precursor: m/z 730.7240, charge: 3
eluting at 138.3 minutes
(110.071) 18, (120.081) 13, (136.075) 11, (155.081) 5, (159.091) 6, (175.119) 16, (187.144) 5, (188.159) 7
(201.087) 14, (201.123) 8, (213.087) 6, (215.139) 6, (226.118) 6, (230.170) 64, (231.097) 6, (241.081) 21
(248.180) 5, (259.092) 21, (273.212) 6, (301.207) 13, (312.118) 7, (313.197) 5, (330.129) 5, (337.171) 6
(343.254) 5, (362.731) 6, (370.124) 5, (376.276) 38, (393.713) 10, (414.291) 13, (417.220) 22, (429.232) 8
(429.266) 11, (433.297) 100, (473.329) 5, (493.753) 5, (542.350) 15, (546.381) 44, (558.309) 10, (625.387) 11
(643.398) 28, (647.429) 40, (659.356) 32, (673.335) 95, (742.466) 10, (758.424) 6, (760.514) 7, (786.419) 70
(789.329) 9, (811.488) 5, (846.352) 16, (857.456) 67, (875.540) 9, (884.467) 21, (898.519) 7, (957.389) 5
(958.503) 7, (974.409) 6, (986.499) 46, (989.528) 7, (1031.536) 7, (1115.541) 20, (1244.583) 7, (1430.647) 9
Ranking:
#1 [TMT6plex]-AQEDLAEEEADLTLGK[TMT6plex]: near certain, 99%
Modified residues: a TMT 6/10/11-plex tag on the N-terminus and a TMT 6/10/11-plex tag on K16
Chemical formula: C88[13C]8H158N20[15N]2O35
Calculated monoisotopic mass: 2189.1469 Da
Mass error: +1.5 ppm
Backbone bonds with an ion: 15 of 15
Precursor neutral mass: 2189.150 Da
Order not fixed by the main ion series: none
Annotated peaks: y1 = 376.276, y2 = 433.297, y3 = 546.381, y4 = 647.429, y5 = 760.514, y6 = 875.540, b1 = 301.207, b2 = 429.266, b3 = 558.309, b4 = 673.335, b5 = 786.419, b6 = 857.456, b7 = 986.499, b8 = 1115.541, b9 = 1244.583, b11 = 1430.647, a1 = 273.212, a5 = 758.424, a7 = 958.503, internal LT-CO = 187.144, internal AE = 201.087, internal LT = 215.139, internal EE-CO = 231.097, internal EE-H2O = 241.081, internal EE = 259.092, internal AEE-H2O = 312.118, internal AEE = 330.129, cleaved tag = 230.170
Likely interfering peptide: [TMT6plex]-AIQTVSC[Carbamidomethyl]LLQGPC[Carbamidomethyl]DAGNR, charge 3, m/z 730.37; its peaks: y1 = 175.119, b2 = 414.291, y4 = 417.220, b3 = 542.350, b4 = 643.398, b5 = 742.466, y7 = 789.329, y8 = 846.352, y9 = 974.409, b7 = 989.528

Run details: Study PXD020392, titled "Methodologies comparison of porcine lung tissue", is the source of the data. Taxon: Sus scrofa domesticus. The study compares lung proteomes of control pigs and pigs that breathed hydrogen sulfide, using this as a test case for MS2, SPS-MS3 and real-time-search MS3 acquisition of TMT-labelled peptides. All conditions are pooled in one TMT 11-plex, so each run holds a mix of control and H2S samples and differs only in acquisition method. The sample: material: lung tissue; tmt mix: control and hydrogen sulfide inhalation lung samples; fraction: fraction 4. enzyme=trypsin. The mass spectrometer used was Orbitrap Fusion Lumos, with HCD as the fragmentation method.